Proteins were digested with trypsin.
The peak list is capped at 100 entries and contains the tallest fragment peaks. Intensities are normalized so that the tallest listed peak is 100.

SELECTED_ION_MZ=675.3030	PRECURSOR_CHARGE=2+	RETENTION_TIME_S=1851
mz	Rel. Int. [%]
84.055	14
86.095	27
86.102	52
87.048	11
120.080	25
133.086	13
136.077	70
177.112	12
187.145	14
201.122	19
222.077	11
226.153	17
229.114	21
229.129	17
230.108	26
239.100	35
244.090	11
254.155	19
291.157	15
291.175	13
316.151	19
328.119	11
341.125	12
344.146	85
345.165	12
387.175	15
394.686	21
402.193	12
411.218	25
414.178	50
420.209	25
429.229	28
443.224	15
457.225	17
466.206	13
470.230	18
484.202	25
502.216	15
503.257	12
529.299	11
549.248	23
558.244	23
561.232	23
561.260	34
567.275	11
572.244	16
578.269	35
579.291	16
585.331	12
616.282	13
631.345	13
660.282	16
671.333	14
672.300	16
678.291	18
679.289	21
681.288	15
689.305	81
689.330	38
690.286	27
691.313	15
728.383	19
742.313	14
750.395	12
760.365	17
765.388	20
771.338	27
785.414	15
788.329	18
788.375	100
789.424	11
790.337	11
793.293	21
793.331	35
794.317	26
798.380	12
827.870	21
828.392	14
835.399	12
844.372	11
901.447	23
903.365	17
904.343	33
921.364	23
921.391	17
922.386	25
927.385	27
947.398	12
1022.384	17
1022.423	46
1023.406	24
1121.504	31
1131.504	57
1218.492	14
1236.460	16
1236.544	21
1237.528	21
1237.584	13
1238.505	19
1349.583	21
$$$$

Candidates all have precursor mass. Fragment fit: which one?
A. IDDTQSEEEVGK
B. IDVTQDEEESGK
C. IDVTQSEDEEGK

B
Match counts for b and y ions: 5 for A, 10 for B and 7 for C.

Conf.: 99%
Interpreted peaks: 420.209 is y4 | 549.248 is y5 | 678.291 is y6 | 793.331 is y7 | 921.391 is y8 | 1022.423 is y9 | 1121.504 is y10 | 561.260 is y10²⁺ | 1236.544 is y11 | 429.229 is b4 | 402.193 is y4-H2O | 660.282 is y6-H2O | 903.365 is y8-H2O | 904.343 is y8-NH3 | 1218.492 is y11-H2O | 411.218 is b4-H2O | 201.122 is a2 | 86.095 is imm(L/I)